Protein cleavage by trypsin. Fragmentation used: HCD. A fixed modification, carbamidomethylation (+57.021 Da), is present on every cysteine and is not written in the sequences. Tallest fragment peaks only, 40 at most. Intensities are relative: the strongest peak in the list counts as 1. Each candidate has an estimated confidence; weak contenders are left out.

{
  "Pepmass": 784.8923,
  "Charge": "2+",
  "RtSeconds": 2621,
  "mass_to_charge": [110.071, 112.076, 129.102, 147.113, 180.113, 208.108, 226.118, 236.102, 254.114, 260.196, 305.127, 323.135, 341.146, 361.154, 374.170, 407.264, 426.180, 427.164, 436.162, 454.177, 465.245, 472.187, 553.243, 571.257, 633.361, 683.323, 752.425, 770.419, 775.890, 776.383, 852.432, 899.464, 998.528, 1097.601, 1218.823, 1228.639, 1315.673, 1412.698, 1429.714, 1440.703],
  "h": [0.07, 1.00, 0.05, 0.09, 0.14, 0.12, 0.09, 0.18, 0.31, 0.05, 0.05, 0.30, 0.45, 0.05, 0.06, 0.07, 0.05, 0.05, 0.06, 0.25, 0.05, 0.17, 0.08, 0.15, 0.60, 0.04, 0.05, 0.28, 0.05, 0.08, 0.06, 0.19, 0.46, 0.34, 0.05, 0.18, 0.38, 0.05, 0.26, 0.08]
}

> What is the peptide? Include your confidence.
[+42.0106]-PNSMVVEHPEFLK [99%]

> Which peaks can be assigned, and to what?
{"147.11": "y1", "260.20": "y2", "407.26": "y3", "633.36": "y5", "770.42": "y6", "899.46": "y7", "998.53": "y8", "1097.60": "y9", "1228.64": "y10", "1315.67": "y11", "1429.71": "y12", "254.11": "b2", "341.15": "b3", "472.19": "b4", "571.26": "b5", "129.10": "y1-18", "1412.70": "y12-17", "236.10": "b2-18", "323.14": "b3-18", "454.18": "b4-18", "553.24": "b5-18", "112.08": "a1", "226.12": "a2", "775.89": "precursor-18^2", "776.38": "precursor-17^2", "374.17": "internal PEF", "465.25": "internal VVEH", "110.07": "imm. H"}